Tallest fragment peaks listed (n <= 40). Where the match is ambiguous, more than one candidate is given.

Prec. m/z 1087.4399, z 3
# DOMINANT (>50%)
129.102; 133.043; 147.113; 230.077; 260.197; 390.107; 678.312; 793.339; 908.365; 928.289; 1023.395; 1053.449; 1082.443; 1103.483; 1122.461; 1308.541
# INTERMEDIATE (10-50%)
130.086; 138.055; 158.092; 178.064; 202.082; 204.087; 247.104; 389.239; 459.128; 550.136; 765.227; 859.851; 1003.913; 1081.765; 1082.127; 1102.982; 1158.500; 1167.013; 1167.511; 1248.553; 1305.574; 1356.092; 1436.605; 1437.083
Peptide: [Carbamidomethyl]-GDC[Carbamidomethyl]C[Carbamidomethyl]TNYQVVC[Carbamidomethyl]KGESHWVDDDC[Carbamidomethyl]EEIK (leaning, 75%)
Matched peaks:
- y1-18, 129.10
- y1-17, 130.09
- C(cam) immonium, 133.04
- y1, 147.11
- a2, 202.08
- b2, 230.08
- y2, 260.20
- y3, 389.24
- b3, 390.11
- b4, 550.14
- y5, 678.31
- b6, 765.23
- y6, 793.34
- y14^2, 859.85
- y7, 908.37
- b7, 928.29
- y16^2, 1003.91
- y8, 1023.40
- y17^2, 1053.45
- p-17^3, 1081.77
- y18^2, 1102.98
- y18^2 isotope, 1103.48
- y9, 1122.46
- y19-17^2, 1158.50
- y19^2, 1167.01
- y19^2 isotope, 1167.51
- y20^2, 1248.55
- y21^2, 1305.57
- y10, 1308.54
- y22^2, 1356.09

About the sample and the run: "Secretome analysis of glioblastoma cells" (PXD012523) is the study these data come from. Species sampled: Homo sapiens. Conditions of this sample: strain: LN308 glioblastoma cell line; material: conditioned medium (secretome); medium: serum-free DMEM; extract: ethanol-precipitated proteins, tryptic digest. Digestion of the proteins employed trypsin. The instrument was Q Exactive, and the fragmentation method was HCD.